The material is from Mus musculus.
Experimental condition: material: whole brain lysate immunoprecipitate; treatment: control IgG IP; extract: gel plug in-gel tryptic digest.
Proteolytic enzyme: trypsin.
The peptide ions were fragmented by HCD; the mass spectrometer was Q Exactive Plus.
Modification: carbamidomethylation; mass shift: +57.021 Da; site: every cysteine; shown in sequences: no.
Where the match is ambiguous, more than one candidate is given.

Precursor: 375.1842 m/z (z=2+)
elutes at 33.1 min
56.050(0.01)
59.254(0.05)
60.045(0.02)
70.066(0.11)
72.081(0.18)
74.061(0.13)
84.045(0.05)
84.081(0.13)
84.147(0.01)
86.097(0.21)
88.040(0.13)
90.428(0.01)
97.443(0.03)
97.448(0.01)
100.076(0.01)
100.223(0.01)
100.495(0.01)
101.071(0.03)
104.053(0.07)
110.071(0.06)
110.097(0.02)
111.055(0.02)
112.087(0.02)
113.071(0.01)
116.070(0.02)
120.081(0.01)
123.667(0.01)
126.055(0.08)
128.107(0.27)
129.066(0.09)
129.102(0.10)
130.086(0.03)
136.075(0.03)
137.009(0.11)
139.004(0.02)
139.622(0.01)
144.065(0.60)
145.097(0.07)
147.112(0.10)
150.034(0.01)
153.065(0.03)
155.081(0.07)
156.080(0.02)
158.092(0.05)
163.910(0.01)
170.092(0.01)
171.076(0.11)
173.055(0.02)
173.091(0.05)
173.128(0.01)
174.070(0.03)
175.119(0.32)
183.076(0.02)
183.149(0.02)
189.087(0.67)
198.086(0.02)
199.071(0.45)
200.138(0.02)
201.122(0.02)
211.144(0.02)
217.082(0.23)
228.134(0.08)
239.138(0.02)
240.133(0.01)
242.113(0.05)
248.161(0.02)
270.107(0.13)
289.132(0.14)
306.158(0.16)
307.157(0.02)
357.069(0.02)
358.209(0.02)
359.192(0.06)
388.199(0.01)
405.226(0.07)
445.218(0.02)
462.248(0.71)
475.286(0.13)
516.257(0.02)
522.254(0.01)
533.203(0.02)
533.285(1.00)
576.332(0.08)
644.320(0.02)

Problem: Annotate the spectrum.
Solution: y5 533.285 | y4 462.248 | a2 189.087 | b2-18 199.071 | y1 175.119 | b2 217.082 | immonium V 72.081 | y2 306.158 | y2-17 289.132 | b3-18 270.107 | immonium T 74.061 | a1 88.040 | int AG 129.066 | int AGV 228.134 | y3 405.226 | int TA-28 145.097 | immonium M 104.053 | int TA-18 155.081 | int TA 173.091 | y1-17 158.092 | int AG-28 101.071 | y5-17 516.257 | immonium R-17 112.087 | y4-17 445.218 | y3-17 388.199

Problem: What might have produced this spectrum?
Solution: DTAGVMR, 95%

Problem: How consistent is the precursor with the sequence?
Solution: Since the calculated m/z is 375.1842, the error works out to +0.1 ppm.